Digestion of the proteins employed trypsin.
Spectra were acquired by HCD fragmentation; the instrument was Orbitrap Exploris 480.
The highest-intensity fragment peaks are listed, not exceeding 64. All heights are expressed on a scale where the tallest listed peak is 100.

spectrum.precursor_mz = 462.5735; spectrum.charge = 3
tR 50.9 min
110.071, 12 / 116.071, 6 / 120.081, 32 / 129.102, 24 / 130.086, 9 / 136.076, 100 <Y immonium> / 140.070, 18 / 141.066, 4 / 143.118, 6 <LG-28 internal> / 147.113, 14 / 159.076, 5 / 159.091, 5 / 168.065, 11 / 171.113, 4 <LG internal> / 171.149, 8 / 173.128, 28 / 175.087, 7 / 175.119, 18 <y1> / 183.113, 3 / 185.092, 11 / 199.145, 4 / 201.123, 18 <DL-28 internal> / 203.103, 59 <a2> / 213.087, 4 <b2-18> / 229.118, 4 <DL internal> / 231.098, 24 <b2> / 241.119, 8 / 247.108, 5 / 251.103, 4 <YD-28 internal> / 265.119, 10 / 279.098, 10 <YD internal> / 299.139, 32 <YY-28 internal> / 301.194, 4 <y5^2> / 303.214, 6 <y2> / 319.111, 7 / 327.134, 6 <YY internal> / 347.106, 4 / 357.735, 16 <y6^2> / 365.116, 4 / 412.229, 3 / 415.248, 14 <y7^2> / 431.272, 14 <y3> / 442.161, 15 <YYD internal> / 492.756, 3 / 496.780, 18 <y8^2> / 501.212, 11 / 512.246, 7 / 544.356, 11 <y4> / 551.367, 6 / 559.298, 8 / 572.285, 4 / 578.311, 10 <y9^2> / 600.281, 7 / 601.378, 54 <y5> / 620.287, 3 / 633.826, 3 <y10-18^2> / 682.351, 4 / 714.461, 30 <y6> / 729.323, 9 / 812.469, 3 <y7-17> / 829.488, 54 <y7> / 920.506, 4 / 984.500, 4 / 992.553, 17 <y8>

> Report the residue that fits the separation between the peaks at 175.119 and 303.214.
gap=128.095; residue=lysine (K); residue mass=128.095

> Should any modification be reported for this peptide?
None.

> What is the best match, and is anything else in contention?
TEYYDLGLQKR
Match confidence: high, 99%

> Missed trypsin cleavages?
Cleavage was missed after K10, for a total of 1.